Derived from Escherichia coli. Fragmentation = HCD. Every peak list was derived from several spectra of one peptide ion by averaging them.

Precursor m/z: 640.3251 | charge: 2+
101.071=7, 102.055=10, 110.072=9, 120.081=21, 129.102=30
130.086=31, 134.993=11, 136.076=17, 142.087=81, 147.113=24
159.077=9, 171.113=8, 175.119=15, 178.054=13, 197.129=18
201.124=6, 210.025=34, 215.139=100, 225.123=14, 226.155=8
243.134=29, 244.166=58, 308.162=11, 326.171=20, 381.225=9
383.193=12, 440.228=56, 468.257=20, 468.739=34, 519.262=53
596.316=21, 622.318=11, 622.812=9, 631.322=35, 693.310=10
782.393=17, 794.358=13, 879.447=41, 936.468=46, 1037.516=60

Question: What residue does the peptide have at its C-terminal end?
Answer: Lysine, written K.

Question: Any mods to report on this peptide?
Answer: No, none to report.

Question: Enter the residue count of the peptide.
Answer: Length: 11 residues.

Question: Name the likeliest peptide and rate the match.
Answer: EITGPWQSHPK
Confidence: firm
Not ruled out: none

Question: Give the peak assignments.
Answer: 101.07 -> imm(Q), 102.06 -> a1, 110.07 -> imm(H), 129.10 -> y1-H2O, 130.09 -> y1-NH3, 147.11 -> y1, 159.08 -> int(TG), 215.14 -> a2, 225.12 -> b2-H2O, 226.16 -> y2-H2O, 243.13 -> b2, 244.17 -> y2, 326.17 -> b3-H2O, 381.23 -> y3, 383.19 -> b4-H2O, 440.23 -> y7^2, 468.26 -> y4, 468.74 -> y8^2, 519.26 -> y9^2, 596.32 -> y5, 631.32 -> p-H2O^2, 782.39 -> y6, 879.45 -> y7, 936.47 -> y8, 1037.52 -> y9

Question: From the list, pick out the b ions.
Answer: b2.

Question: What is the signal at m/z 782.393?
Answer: The identity of the m/z 782.393 peak is y6: the last 6 residues (WQSHPK), charge 1+.

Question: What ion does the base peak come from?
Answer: You are looking at a2 at m/z 215.139, which corresponds to the first 2 residues (EI), charge 1+, minus CO.